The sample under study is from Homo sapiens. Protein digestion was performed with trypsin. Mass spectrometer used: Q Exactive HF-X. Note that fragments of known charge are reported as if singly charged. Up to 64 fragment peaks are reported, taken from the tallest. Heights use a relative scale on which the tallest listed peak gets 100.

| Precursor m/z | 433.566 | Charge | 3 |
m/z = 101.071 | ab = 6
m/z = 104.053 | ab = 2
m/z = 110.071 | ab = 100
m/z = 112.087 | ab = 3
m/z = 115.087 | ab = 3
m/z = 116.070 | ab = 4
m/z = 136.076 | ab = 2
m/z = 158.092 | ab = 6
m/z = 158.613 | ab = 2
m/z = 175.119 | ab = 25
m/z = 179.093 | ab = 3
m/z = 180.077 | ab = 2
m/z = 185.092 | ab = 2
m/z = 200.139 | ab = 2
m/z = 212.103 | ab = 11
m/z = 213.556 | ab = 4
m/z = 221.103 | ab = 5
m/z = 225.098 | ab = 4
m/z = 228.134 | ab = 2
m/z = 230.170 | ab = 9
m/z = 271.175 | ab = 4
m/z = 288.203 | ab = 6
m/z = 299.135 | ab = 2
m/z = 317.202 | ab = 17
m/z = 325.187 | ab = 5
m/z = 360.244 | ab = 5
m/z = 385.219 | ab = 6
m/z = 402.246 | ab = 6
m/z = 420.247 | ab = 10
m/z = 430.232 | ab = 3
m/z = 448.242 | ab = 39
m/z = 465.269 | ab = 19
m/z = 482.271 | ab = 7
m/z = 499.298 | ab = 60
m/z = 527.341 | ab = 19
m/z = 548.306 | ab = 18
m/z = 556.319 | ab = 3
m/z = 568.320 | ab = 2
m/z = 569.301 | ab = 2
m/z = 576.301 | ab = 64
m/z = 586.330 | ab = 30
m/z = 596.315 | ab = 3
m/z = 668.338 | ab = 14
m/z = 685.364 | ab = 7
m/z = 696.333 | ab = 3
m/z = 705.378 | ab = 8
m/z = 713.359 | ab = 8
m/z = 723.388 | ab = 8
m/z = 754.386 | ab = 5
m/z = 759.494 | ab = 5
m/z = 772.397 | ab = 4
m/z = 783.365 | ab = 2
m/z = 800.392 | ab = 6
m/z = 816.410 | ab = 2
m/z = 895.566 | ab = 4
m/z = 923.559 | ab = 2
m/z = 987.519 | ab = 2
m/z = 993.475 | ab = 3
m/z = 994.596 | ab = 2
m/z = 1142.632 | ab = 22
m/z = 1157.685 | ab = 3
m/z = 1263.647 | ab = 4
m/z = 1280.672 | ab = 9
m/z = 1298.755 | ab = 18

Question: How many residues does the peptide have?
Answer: Peptide length = 9 residues.

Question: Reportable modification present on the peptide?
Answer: Yes, as follows: a TMT 6/10/11-plex tag on the N-terminus.

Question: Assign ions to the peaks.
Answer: {"imm(Q)": 101.071, "imm(M)": 104.053, "imm(H)": 110.071, "imm(R-17)": 112.087, "y_1-17": 158.092, "y_1": 175.119, "int. SP": 185.092, "int. NL-28": 200.139, "int. PN": 212.103, "int. HS": 225.098, "int. NL": 228.134, "whole tag": 230.170, "y_2-17": 271.175, "y_2": 288.203, "int. SPN": 299.135, "b_1": 317.202, "int. PNL": 325.187, "y_3-17": 385.219, "y_3": 402.246, "a_2": 420.247, "b_2-18": 430.232, "b_2": 448.242, "y_4-17": 482.271, "y_4": 499.298, "a_3": 548.306, "y_5-18": 568.320, "y_5-17": 569.301, "b_3": 576.301, "y_5": 586.330, "a_4": 685.364, "b_4-17": 696.333, "y_6-18": 705.378, "b_4": 713.359, "y_6": 723.388, "a_5": 772.397, "b_5-17": 783.365, "b_5": 800.392, "b_7-18": 993.475}

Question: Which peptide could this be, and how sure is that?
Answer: (tmt)-SMQHSPNLR
Posterior probability: 99%

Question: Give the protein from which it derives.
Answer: Nebulette (NEBL, O76041), residues 949 to 957.